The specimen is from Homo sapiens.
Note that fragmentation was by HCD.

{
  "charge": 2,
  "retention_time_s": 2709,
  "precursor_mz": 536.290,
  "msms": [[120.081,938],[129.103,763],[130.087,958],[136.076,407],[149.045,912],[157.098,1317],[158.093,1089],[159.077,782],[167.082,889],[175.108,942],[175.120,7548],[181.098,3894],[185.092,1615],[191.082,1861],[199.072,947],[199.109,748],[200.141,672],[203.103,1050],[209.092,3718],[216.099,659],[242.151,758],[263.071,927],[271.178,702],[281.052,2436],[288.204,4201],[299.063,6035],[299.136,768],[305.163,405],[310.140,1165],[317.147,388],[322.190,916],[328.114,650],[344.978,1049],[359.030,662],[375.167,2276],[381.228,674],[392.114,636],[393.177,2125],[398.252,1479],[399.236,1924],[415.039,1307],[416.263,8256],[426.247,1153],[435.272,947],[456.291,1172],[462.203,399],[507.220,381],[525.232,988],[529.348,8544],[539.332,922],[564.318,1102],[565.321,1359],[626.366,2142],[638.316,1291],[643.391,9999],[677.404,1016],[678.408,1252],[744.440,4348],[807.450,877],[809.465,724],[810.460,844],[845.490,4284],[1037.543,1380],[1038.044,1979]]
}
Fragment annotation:
158.093: y1-NH3+
175.108: internal TT-CO
175.120: y1+
185.092: internal TT-H2O
199.109: a2+
203.103: internal TT
209.092: b2-H2O+
216.099: internal TN
242.151: internal IQ
271.178: y2-NH3+
288.204: y2+
299.136: internal TTN-H2O
310.140: b3-H2O+
317.147: internal TTN
398.252: y3-H2O+
399.236: y3-NH3+
416.263: y3+
525.232: b5-H2O+
529.348: y4+
626.366: y5-NH3+
638.316: b6-H2O+
643.391: y5+
744.440: y6+
845.490: y7+
Ranking:
* EPTTNIQIR: 0.90
Mods: none
Molecular formula: C45H78N14O16
Monoisotopic mass: 1070.5720 Da
Protein's organism: Homo sapiens
Neutral mass: 1070.565 Da
Order taken from the database: E1-P2